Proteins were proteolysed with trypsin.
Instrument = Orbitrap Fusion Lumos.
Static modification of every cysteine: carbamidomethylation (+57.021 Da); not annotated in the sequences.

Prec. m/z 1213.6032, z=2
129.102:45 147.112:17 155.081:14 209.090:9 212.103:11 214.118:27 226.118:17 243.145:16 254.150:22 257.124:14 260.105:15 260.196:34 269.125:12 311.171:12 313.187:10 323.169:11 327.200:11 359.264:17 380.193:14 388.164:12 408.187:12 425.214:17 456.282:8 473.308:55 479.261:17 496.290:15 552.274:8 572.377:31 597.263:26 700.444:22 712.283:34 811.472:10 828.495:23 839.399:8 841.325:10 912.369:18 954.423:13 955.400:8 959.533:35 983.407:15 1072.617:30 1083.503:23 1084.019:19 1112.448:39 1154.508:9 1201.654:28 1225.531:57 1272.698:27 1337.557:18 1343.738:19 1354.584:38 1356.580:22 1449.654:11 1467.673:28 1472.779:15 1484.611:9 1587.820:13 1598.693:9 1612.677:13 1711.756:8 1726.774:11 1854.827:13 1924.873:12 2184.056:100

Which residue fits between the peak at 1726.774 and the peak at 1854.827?
Gap of 128.053 observed, consistent with residue mass 128.059 for glutamine (Q).

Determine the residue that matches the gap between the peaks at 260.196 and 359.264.
Difference 99.068, in line with valine (V) (residue mass 99.068).

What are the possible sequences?
KNPGVGNGDDEAAELMQQVNVLK
ID confidence: confident

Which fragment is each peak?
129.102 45 y1-H2O
147.112 17 y1
155.081 14 internal PG
209.090 9 none
212.103 11 internal NP
214.118 27 internal VN
226.118 17 b2-NH3
243.145 16 b2
254.150 22 internal PGV
257.124 14 internal QQ
260.105 15 internal MQ
260.196 34 y2
269.125 12 internal NPG
311.171 12 internal PGVG
313.187 10 internal VNV
323.169 11 b3-NH3
327.200 11 internal NVL
359.264 17 y3
380.193 14 b4-NH3
388.164 12 internal MQQ
408.187 12 none
425.214 17 internal PGVGN
456.282 8 y4-NH3
473.308 55 y4
479.261 17 b5-NH3
496.290 15 b5
552.274 8 none
572.377 31 y5
597.263 26 none
700.444 22 none
712.283 34 none
811.472 10 y7-NH3
828.495 23 y7
839.399 8 b9
841.325 10 none
912.369 18 none
954.423 13 b10
955.400 8 none
959.533 35 y8
983.407 15 none
1072.617 30 y9
1083.503 23 none
1084.019 19 b21^2+
1112.448 39 none
1154.508 9 b12
1201.654 28 y10
1225.531 57 b13
1272.698 27 y11
1337.557 18 b14-NH3
1343.738 19 y12
1354.584 38 b14
1356.580 22 none
1449.654 11 b15-H2O
1467.673 28 b15
1472.779 15 y13
1484.611 9 none
1587.820 13 y14
1598.693 9 b16
1612.677 13 none
1711.756 8 none
1726.774 11 b17
1854.827 13 b18
1924.873 12 none
2184.056 100 y21

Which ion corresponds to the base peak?
The ion y21 gives the peak at m/z 2184.056; it corresponds to the last 21 residues (PGVGNGDDEAAELMQQVNVLK), charge 1+.